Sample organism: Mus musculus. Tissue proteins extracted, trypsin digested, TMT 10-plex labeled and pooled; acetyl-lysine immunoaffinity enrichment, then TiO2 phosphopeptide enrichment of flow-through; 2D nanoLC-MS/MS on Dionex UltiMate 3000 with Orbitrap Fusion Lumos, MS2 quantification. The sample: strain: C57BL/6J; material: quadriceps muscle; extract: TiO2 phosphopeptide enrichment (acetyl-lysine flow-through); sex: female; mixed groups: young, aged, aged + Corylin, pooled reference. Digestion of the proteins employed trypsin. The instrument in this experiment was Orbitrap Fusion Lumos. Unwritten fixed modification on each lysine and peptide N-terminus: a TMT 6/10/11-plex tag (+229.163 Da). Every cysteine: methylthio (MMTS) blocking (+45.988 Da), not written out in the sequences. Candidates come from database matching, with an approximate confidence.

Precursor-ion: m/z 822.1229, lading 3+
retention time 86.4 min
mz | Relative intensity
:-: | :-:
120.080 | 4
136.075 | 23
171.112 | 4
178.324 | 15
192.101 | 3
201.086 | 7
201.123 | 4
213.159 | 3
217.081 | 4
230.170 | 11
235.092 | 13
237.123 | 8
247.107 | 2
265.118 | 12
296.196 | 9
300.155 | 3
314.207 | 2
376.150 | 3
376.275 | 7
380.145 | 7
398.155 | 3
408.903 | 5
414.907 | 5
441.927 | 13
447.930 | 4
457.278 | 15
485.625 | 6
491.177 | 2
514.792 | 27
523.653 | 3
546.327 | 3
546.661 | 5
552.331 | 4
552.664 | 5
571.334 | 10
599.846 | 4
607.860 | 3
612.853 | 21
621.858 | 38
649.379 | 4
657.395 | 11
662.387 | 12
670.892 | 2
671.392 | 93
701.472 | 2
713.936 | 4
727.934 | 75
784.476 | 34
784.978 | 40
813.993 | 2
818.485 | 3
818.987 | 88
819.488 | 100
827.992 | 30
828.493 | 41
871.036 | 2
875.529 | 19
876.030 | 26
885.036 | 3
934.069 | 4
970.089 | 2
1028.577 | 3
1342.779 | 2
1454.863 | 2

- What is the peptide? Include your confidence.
  GGKPDDITVLLSIVAEYTD - almost certain

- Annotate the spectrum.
  y2 235.092, y3 398.155, b3 701.472, b5++ 457.278, b6 1028.577, b6++ 514.792, b7++ 571.334, b8++ 621.858, b9++ 671.392, b10 1454.863, b10++ 727.934, b11++ 784.476, b12++ 827.992, b14++ 934.069, y2-H2O 217.081, y3-H2O 380.145, b8-H2O++ 612.853, b9-H2O++ 662.387, b12-H2O++ 818.987, b13-H2O++ 875.529, internal-VA 171.112, internal-AE 201.086, internal-TV 201.123, internal-VL 213.159, internal-YT-CO 237.123, internal-YT-H2O 247.107, internal-YT 265.118, internal-ITV-H2O 296.196, internal-VAE 300.155, internal-ITV 314.207, imm(Y) 136.075, cleaved tag 230.170, b11++ 13C 784.978, b12-H2O++ 13C 819.488, b12++ 13C 828.493, b13-H2O++ 13C 876.030

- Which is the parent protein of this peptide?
  Protein phosphatase PTC7 homolog (Pptc7, Q6NVE9), residues 292 to 310.

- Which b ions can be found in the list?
  b3, b5, b6, b7, b8, b9, b10, b11, b12 and b14.

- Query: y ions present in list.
  y2 and y3.